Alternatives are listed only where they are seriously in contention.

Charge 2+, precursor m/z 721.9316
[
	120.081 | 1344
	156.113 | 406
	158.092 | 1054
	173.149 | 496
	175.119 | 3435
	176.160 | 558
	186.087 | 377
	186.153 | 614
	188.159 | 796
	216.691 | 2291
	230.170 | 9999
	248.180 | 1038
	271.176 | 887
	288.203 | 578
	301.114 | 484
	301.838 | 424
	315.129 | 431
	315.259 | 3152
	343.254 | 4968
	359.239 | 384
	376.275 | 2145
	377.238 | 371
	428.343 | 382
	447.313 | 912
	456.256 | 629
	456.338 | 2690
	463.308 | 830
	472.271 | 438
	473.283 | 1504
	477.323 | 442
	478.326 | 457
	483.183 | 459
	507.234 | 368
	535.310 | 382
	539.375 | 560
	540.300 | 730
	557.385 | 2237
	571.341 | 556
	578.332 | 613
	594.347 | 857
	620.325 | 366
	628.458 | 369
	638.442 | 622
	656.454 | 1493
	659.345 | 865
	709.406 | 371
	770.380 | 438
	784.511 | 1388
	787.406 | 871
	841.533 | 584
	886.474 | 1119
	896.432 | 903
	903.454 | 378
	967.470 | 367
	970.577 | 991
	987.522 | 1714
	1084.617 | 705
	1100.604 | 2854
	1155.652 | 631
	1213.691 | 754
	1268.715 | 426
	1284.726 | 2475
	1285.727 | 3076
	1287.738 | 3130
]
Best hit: [TMT6plex]-LLTVQGENALR
Confidence: very high
Modifications: a TMT 6/10/11-plex tag on the N-terminus
Calculated monoisotopic mass: 1441.8456 Da
Explained intensity: 62%
Order not shown by the fragments: none
Ions assigned: 158.092 (y1-17) | 175.119 (y1) | 186.087 (internal-QG) | 230.170 (tag ion) | 271.176 (y2-17) | 288.203 (y2) | 301.114 (internal-GEN) | 315.129 (internal-QGE) | 315.259 (a1) | 343.254 (b1) | 359.239 (y3) | 428.343 (a2) | 456.256 (y4-17) | 456.338 (b2) | 473.283 (y4) | 539.375 (b3-18) | 557.385 (b3) | 628.458 (a4) | 638.442 (b4-18) | 656.454 (b4) | 659.345 (y6) | 770.380 (y7-17) | 784.511 (b5) | 787.406 (y7) | 841.533 (b6) | 886.474 (y8) | 970.577 (b7) | 987.522 (y9) | 1084.617 (b8) | 1100.604 (y10) | 1155.652 (b9)

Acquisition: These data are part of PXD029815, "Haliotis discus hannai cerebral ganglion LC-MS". Species: Haliotis discus hannai. Sample conditions: run type: fraction series; material: cerebral ganglion; time of day: 00:00 (group D) and 12:00 (group L) mixed in TMT set. Digest: trypsin. The spectra come from LTQ FT, and fragmentation was by HCD.